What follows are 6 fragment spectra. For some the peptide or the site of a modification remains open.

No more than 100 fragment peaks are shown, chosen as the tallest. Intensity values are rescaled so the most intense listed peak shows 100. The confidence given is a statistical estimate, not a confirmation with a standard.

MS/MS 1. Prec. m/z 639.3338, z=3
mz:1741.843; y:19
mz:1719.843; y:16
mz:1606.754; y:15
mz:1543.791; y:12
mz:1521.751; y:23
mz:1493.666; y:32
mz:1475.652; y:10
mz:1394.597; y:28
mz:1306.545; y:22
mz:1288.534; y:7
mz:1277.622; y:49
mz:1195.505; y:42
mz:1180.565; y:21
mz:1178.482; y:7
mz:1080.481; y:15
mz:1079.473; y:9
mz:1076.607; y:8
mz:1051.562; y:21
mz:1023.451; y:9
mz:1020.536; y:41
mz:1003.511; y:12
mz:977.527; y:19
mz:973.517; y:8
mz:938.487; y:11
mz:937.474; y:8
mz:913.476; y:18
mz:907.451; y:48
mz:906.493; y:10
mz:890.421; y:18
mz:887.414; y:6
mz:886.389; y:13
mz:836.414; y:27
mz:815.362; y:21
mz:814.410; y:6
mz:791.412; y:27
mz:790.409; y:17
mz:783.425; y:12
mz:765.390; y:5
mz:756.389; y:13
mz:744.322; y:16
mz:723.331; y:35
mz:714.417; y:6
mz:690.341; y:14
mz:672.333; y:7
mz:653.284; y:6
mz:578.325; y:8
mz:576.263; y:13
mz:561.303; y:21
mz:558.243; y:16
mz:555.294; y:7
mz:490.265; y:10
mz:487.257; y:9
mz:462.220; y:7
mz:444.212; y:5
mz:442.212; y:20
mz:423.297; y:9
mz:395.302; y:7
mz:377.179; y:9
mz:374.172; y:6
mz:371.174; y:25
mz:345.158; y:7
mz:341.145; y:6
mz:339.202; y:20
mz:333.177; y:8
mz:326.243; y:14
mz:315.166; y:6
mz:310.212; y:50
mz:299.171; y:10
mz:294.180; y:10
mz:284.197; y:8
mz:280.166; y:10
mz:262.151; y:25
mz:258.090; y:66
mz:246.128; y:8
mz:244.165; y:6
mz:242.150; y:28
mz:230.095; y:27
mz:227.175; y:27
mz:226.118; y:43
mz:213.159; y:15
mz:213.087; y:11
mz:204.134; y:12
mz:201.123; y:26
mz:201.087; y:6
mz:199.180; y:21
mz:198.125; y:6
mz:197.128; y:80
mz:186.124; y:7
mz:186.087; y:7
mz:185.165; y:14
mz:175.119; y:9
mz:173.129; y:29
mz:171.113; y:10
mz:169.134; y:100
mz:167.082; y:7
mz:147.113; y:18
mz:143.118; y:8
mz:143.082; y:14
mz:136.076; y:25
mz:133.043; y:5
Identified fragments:
m/z 175.12: y1
m/z 262.15: y2
m/z 377.18: y3
m/z 490.27: y4
m/z 561.30: y5
m/z 690.34: y6
m/z 890.42: y8
m/z 1003.51: y9
m/z 1543.79: y14
m/z 143.08: b1
m/z 242.15: b2
m/z 814.41: b7
m/z 913.48: b8
m/z 1741.84: b16
m/z 672.33: y6-H2O
Best hit: (+43.01)-VVMPTKDVIEAEAIDSR, probability 0.40; else something else, probability 0.60

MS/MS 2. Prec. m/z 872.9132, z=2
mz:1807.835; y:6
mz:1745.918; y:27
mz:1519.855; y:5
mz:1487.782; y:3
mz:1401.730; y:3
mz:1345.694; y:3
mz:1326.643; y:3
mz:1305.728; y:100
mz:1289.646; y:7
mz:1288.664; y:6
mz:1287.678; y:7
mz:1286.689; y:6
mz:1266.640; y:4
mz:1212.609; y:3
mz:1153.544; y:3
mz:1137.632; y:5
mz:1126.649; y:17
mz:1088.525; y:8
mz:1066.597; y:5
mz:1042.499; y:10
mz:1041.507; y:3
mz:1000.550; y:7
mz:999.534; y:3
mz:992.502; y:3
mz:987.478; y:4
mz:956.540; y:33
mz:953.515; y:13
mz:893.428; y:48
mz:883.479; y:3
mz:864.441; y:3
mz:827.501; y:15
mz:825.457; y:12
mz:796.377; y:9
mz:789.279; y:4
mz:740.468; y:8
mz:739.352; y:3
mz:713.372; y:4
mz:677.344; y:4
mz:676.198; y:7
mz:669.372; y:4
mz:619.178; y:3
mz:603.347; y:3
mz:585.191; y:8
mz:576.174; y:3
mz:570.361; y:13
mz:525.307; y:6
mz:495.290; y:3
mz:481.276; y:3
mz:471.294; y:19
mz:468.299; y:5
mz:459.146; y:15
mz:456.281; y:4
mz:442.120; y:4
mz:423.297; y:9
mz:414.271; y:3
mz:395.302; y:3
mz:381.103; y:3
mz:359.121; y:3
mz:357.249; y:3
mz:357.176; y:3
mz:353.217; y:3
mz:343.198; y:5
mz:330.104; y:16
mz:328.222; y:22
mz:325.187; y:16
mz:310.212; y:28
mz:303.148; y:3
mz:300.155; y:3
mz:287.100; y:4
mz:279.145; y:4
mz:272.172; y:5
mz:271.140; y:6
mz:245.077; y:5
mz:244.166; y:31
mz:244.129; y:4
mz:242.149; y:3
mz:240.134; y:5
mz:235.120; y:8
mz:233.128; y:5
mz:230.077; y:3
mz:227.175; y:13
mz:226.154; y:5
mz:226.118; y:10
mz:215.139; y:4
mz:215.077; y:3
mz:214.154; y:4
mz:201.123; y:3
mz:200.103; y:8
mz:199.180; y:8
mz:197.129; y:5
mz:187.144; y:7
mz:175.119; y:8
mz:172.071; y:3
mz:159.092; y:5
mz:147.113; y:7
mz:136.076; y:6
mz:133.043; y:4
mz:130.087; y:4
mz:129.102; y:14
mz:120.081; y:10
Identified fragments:
m/z 147.11: y1
m/z 244.17: y2
m/z 357.25: y3
m/z 414.27: y4
m/z 471.29: y5
m/z 570.36: y6
m/z 740.47: y8
m/z 827.50: y9
m/z 956.54: y10
m/z 1126.65: y12
m/z 1286.69: y13
m/z 215.08: b2
m/z 330.10: b3
m/z 459.15: b4
m/z 619.18: b5
m/z 676.20: b6
m/z 789.28: b7
m/z 129.10: y1-H2O
m/z 130.09: y1-NH3
m/z 226.15: y2-H2O
m/z 442.12: b4-NH3
m/z 300.16: internal GIE
m/z 325.19: internal GGLP
m/z 359.12: internal NDE
m/z 133.04: C(cam) immonium
Best hit: (+43.01)-GNDEC(+57.02)GIESGIVGGLPK, probability 0.90

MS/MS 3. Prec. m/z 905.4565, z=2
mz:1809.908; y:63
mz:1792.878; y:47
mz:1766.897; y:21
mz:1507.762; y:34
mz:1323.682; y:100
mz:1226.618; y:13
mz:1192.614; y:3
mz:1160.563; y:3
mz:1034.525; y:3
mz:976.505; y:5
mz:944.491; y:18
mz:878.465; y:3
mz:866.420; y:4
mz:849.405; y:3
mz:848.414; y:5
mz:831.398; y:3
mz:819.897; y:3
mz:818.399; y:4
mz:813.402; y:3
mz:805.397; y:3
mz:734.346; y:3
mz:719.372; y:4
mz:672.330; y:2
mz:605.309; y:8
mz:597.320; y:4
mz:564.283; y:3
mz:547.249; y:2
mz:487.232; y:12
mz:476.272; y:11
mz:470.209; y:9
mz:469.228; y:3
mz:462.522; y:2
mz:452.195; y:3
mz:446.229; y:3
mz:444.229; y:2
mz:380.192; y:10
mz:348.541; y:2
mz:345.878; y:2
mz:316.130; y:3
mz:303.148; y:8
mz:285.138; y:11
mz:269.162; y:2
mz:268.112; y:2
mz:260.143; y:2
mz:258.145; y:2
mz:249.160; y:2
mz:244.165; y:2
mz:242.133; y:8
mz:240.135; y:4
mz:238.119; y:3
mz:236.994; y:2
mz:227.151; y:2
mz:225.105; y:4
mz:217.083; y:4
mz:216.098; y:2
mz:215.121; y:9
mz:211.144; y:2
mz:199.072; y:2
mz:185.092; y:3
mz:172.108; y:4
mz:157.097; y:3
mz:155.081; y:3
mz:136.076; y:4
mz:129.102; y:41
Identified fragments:
m/z 476.27: y4
m/z 605.31: y5
m/z 734.35: y6
m/z 944.49: y8
m/z 1226.62: y11
m/z 1323.68: y12
m/z 1507.76: y14
m/z 819.90: y15++
m/z 172.11: b1
m/z 303.15: b2
m/z 487.23: b4
m/z 866.42: b8
m/z 285.14: b2-H2O
m/z 469.23: b4-H2O
m/z 470.21: b4-NH3
m/z 848.41: b8-H2O
m/z 849.41: b8-NH3
m/z 831.40: b15-NH3++
m/z 1809.91: parent
m/z 155.08: internal PG
m/z 157.10: internal PS-CO
m/z 185.09: internal PS
m/z 199.07: internal SE-H2O
m/z 211.14: internal PL
m/z 217.08: internal SE
m/z 240.14: internal EK-H2O
m/z 258.15: internal EK
m/z 316.13: internal MPS
m/z 380.19: internal PPGQ
m/z 597.32: internal PLEEK
Best hit: (+43.01)-KMPSPPGQPLEEKSEL, probability 0.70; else K(+43.01)MPSPPGQPLEEKSEL, probability 0.20
The fragments leave the site open.

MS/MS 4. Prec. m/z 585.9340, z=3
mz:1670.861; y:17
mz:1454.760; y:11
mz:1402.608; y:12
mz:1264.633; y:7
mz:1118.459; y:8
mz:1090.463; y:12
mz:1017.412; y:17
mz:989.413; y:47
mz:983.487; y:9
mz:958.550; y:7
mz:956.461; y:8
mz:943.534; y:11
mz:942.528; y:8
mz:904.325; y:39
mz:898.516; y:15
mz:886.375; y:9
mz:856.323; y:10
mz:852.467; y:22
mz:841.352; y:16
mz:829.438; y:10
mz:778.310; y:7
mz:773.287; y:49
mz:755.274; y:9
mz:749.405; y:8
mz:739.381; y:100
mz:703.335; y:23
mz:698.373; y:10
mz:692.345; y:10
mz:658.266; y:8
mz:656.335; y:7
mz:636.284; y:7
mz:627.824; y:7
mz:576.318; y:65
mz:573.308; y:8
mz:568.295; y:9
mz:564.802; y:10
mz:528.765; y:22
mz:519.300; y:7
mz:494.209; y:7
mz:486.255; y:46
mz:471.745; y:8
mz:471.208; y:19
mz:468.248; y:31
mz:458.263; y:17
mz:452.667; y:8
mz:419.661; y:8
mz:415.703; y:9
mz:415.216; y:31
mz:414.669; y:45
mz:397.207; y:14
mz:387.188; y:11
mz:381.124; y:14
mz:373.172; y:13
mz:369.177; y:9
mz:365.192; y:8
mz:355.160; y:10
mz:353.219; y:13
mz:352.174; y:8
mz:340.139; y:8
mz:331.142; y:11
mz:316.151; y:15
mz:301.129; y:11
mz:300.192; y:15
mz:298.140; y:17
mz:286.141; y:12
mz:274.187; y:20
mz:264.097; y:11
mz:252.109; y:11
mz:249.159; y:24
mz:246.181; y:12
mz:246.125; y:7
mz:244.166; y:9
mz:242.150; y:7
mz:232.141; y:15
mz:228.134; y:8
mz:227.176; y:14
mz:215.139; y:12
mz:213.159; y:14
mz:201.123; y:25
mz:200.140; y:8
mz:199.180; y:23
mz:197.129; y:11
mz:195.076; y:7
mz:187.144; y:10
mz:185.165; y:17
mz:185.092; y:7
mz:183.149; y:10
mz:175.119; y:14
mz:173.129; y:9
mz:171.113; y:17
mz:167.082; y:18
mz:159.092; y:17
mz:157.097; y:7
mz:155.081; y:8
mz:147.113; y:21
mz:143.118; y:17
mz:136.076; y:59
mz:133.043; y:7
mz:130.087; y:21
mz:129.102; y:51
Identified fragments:
m/z 147.11: y1
m/z 246.18: y2
m/z 519.30: y4
m/z 576.32: y5
m/z 739.38: y6
m/z 852.47: y7
m/z 658.27: b5
m/z 773.29: b6
m/z 904.33: b7
m/z 452.67: b7++
m/z 1017.41: b8
m/z 129.10: y1-H2O
m/z 130.09: y1-NH3
m/z 755.27: b6-H2O
m/z 989.41: a8
m/z 331.14: internal GC(+57.02)I
m/z 381.12: internal YGC(+57.02)
m/z 494.21: internal LYGC(+57.02)
m/z 133.04: C(cam) immonium
m/z 136.08: Y immonium
Best hit: C(+39.99)KRDDDMLYGC(+57.02)IVK, probability 0.70; else something else, probability 0.30

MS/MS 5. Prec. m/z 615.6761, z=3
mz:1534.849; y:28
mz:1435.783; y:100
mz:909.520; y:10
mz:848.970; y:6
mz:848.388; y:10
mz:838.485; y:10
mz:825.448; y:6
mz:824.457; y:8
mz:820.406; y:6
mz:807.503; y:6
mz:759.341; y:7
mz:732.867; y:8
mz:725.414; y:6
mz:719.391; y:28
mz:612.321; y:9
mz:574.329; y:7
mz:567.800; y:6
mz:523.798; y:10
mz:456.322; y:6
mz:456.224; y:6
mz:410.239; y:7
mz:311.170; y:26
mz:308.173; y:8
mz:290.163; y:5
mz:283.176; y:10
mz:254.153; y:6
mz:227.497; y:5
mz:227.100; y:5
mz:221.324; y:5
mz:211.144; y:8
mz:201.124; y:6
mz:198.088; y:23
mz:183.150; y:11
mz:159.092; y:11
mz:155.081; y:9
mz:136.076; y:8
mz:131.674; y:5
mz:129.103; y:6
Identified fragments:
m/z 612.32: y5
m/z 725.41: y6
m/z 838.49: y7
m/z 909.52: y8
m/z 523.80: y9++
m/z 1435.78: y12
m/z 1534.85: y13
m/z 824.46: y14++
m/z 198.09: b2
m/z 311.17: b3
m/z 410.24: b4
m/z 283.18: a3
m/z 183.15: internal PL-CO
m/z 211.14: internal PL
Best hit: (+43.01)-GPLVFLEHALIQHATR, probability 0.85; else something else, probability 0.15

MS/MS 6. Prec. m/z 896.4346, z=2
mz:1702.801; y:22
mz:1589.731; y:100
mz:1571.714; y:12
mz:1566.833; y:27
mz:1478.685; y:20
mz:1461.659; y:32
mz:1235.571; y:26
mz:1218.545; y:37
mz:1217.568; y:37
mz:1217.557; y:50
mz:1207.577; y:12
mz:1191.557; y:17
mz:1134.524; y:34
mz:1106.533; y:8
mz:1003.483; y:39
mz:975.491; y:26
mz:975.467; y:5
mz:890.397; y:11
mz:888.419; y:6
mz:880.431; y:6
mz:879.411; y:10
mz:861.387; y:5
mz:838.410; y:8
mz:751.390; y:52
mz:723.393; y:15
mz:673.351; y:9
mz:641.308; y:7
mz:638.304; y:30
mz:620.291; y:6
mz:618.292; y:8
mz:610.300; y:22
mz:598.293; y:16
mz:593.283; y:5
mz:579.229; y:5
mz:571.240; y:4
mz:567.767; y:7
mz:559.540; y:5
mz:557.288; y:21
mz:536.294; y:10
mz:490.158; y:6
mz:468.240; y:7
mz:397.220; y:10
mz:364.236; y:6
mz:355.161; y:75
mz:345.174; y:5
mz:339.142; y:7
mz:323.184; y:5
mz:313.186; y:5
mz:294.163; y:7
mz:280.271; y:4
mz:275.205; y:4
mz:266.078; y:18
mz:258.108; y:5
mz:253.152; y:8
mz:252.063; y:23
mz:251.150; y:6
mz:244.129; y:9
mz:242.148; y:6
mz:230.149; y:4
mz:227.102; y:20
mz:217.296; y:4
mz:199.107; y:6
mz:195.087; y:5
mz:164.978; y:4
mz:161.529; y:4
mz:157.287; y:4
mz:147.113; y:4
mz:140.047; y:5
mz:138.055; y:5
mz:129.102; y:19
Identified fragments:
m/z 557.29: y5
m/z 294.16: b2
m/z 536.29: b4
m/z 673.35: b5
m/z 890.40: b7
m/z 1003.48: b8
m/z 1134.52: b9
m/z 567.77: b9++
m/z 1235.57: b10
m/z 618.29: b10++
m/z 1461.66: b12
m/z 1589.73: b13
m/z 1702.80: b14
m/z 313.19: y3-H2O
m/z 641.31: y6-NH3
m/z 1217.57: b10-H2O
m/z 1218.55: b10-NH3
m/z 1571.71: b13-H2O
m/z 975.49: a8
m/z 1106.53: a9
m/z 1207.58: a10
m/z 355.16: internal PEQ
m/z 468.24: internal PEQI
Best hit: HRIEHC(+57.02)GLMTPEQIA, probability 0.99

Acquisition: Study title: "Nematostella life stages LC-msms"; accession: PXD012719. The sample was taken from Nematostella vectensis. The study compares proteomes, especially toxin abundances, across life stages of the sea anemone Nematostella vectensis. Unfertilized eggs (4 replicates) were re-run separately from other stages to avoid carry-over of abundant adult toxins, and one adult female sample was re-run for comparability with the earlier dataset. Proteolytic enzyme: trypsin. Data were collected on Q Exactive. The peak lists were processed by MaxQuant, which moves fragments of known charge to their 1+ m/z.